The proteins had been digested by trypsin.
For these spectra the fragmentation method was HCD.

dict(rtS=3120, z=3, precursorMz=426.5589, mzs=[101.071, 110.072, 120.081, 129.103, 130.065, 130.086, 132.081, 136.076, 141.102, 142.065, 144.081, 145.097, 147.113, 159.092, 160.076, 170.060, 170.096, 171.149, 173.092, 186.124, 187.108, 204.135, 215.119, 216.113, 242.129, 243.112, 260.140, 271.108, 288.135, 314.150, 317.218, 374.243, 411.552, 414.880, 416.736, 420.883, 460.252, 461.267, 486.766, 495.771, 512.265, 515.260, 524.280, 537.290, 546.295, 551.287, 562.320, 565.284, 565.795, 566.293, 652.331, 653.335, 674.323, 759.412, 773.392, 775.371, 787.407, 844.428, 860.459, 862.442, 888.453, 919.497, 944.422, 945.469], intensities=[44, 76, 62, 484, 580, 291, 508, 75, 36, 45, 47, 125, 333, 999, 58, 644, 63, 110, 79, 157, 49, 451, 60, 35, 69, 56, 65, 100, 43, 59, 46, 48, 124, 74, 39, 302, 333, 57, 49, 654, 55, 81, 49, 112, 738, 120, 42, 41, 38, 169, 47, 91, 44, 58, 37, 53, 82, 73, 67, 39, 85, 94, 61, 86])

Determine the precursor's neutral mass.
The expression (m/z − 1.00728) × 3 evaluates to 1276.655 Da.

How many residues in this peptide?
It has 12 residues.

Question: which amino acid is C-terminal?
The residue is lysine (K).

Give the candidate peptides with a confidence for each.
1. WTASNRTSGLGK | 99%

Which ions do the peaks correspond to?
147.11: y1+, 204.14: y2+, 317.22: y3+, 374.24: y4+, 562.32: y6+, 416.74: y8++, 919.50: y9+, 460.25: y9++, 495.77: y10++, 546.30: y11++, 288.14: b2+, 129.10: y1-H2O+, 130.09: y1-NH3+, 186.12: y2-H2O+, 187.11: y2-NH3+, 486.77: y10-H2O++, 537.29: y11-H2O++, 944.42: b9-NH3+, 260.14: a2+, 420.88: parent-NH3+++, 145.10: internal TA-CO, 173.09: internal TA, 159.09: Imm-W

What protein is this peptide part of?
Villin-1 (VIL1, P09327), residues 349 to 360.

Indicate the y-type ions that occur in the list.
y1, y2, y3, y4, y6, y8, y9, y10 and y11.

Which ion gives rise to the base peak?
What appears at m/z 159.092 is Imm-W, namely the immonium ion of tryptophan.